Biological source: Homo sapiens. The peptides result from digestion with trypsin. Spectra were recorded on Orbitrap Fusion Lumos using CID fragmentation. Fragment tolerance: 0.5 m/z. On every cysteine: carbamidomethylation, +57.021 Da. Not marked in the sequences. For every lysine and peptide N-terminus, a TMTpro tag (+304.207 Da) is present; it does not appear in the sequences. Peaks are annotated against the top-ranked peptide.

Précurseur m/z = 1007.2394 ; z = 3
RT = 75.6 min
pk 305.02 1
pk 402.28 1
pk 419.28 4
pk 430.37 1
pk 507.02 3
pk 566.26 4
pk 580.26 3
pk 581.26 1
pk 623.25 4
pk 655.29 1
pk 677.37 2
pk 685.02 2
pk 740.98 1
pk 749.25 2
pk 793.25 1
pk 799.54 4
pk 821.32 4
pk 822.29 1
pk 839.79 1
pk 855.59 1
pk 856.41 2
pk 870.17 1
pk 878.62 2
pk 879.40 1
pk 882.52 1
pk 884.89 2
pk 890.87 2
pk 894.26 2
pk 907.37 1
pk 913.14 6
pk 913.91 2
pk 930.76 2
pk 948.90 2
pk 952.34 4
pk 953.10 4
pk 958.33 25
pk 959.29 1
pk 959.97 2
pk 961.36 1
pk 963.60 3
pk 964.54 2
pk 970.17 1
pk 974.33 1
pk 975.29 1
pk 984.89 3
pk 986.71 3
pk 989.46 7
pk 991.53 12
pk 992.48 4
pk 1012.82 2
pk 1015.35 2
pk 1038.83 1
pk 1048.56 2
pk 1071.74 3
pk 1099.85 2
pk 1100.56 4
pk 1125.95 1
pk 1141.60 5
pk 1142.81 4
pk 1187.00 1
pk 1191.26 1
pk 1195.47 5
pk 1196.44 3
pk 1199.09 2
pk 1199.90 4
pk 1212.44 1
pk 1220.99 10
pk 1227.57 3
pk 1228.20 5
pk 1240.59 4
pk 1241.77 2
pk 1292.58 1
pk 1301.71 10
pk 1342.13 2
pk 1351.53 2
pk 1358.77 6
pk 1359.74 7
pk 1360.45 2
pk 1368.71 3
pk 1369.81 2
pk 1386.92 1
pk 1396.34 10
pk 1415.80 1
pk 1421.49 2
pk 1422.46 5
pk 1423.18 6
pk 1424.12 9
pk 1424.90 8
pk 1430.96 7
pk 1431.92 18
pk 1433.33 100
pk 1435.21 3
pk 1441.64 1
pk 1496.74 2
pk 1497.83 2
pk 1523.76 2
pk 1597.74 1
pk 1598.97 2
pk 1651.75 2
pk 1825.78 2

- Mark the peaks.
  y_2+ +KE 580.26
y_3++ +K 507.02
y_4+ +E 1141.60
y_5+ +V 1240.59
y_6+ +Q 1368.71
y_7+ +Q 1496.74
y_8++ +T 799.54
y_11++ +GGL 913.14
y_12++ +F 986.71
y_14++ +IG 1071.74
y_17++ +PTG 1199.09
y_18++ +G 1227.57
y_19++ +F 1301.71
b_1+ +N 419.28
b_2+ +F 566.26
b_3+ +G 623.25
b_5+ +PT 821.32
b_7+ +GI 991.53
b_9+ +GF 1195.47
b_18++ 1220.99
b_19+++ +K 958.33
y_2+ iso1 581.26
b_5+ iso1 822.29
b_7+ iso1 992.48
b_9+ iso1 1196.44
y_5+ iso1 1241.77
y_6+ iso1 1369.81
y_7+ iso1 1497.83

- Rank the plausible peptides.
  NFGPTGIGFGGLTQQVEKKE
Confidence: firm, 99%